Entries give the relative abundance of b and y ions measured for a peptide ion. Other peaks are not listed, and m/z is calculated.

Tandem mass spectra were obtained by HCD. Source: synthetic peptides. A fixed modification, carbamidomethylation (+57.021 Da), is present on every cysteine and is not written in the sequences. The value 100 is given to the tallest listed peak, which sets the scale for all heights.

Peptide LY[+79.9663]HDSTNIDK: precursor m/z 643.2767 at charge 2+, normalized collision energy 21
1139.441	69 [b9+]
1024.414	52 [b8+]
929.432	82 [y8+]
911.329	23 [b7+]
797.287	6 [b6+]
792.373	49 [y7+]
696.239	7 [b5+]
677.346	44 [y6+]
609.207	43 [b4+]
590.314	5 [y5+]
586.735	59 [y9++]
570.224	9 [b9++]
494.180	32 [b3+]
489.267	7 [y4+]
465.220	100 [y8++]
375.224	16 [y3+]
357.121	80 [b2+]
262.140	48 [y2+]
147.113	46 [y1+]

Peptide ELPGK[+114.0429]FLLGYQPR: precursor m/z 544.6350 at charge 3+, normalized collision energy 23
899.499	3 [b7+]
846.483	2 [y7+]
786.414	1 [b6+]
733.399	22 [y6+]
695.385	100 [y11++]
646.859	3 [y10++]
620.315	48 [y5+]
563.294	9 [y4+]
506.795	2 [b8++]
497.279	1 [y8++]
450.253	2 [b7++]
423.745	1 [y7++]
400.230	5 [y3+]
367.203	8 [y6++]
310.661	3 [y5++]
282.150	1 [y4++]
272.172	5 [y2+]
243.134	16 [b2+]

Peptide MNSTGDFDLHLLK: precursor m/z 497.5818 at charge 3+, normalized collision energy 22
1158.615	2 [y10+]
1057.568	9 [y9+]
1000.546	2 [y8+]
885.519	4 [y7+]
868.314	2 [b8+]
738.451	6 [y6+]
680.349	83 [y12++]
623.424	5 [y5+]
623.327	100 [y11++]
616.274	1 [b11++]
606.219	3 [b6+]
579.811	28 [y10++]
559.732	1 [b10++]
529.287	30 [y9++]
510.340	6 [y4+]
500.777	2 [y8++]
443.263	11 [y7++]
434.170	1 [b4+]
373.281	4 [y3+]
369.729	1 [y6++]
333.123	5 [b3+]
312.216	9 [y5++]
260.197	5 [y2+]
246.091	31 [b2+]
147.113	6 [y1+]

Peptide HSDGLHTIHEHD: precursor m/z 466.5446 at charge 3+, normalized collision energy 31
888.396	10 [y7+]
861.421	14 [b8+]
751.337	58 [y6+]
748.337	6 [b7+]
650.289	42 [y5+]
647.290	6 [b6+]
630.784	69 [y11++]
587.268	13 [y10++]
564.265	46 [b10++]
537.205	55 [y4+]
529.754	17 [y9++]
510.231	100 [b5+]
499.744	32 [b9++]
444.702	28 [y7++]
431.214	7 [b8++]
400.146	30 [y3+]
397.147	17 [b4+]
376.172	12 [y6++]
374.672	57 [b7++]
340.125	15 [b3+]
324.148	85 [b6++]
271.104	94 [y2+]
269.106	7 [y4++]
225.098	30 [b2+]
134.045	7 [y1+]

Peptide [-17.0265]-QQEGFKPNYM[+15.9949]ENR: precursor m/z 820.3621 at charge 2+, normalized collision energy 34
1271.584	2 [y10+]
1214.562	2 [y9+]
1075.484	1 [b9+]
1067.494	10 [y8+]
939.399	95 [y7+]
912.421	3 [b8+]
842.346	6 [y6+]
798.378	5 [b7+]
728.303	5 [y5+]
701.325	3 [b6+]
700.817	2 [y11++]
636.296	4 [y10++]
573.230	8 [b5+]
565.240	5 [y4+]
534.251	12 [y8++]
470.203	5 [y7++]
426.162	100 [b4+]
418.204	9 [y3+]
369.140	38 [b3+]
289.162	27 [y2+]
240.098	100 [b2+]
175.119	12 [y1+]

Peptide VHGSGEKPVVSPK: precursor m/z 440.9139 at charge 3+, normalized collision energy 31
695.347	14 [b7+]
626.387	93 [y6+]
611.333	24 [y12++]
567.252	31 [b6+]
542.803	74 [y11++]
529.334	22 [y5+]
514.293	6 [y10++]
446.238	8 [b9++]
438.210	20 [b5+]
430.266	31 [y4+]
396.704	16 [b8++]
381.188	12 [b4+]
331.198	36 [y3+]
313.697	100 [y6++]
294.156	10 [b3+]
244.166	58 [y2+]
237.135	68 [b2+]
147.113	21 [y1+]

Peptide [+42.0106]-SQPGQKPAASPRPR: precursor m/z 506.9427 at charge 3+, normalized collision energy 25
851.485	1 [y8+]
695.389	1 [y13++]
631.360	100 [y12++]
582.833	11 [y11++]
554.323	2 [y10++]
525.326	1 [y4+]
490.293	4 [y9++]
428.273	1 [y3+]
426.246	5 [y8++]
263.166	2 [y4++]
258.108	2 [b2+]
175.119	1 [y1+]

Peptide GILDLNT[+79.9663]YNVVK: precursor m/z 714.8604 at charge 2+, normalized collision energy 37
1145.524	16 [y9+]
1030.497	18 [y8+]
917.413	14 [y7+]
622.356	33 [y5+]
459.293	44 [y4+]
399.224	22 [b4+]
345.250	19 [y3+]
284.197	16 [b3+]
246.181	41 [y2+]
171.113	100 [b2+]
147.113	54 [y1+]

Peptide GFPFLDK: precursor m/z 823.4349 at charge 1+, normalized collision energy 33
766.413	4 [y6+]
677.329	2 [b6+]
619.345	100 [y5+]
562.302	8 [b5+]
522.292	11 [y4+]
449.218	11 [b4+]
375.224	37 [y3+]
302.150	22 [b3+]
262.140	19 [y2+]
205.097	3 [b2+]
147.113	10 [y1+]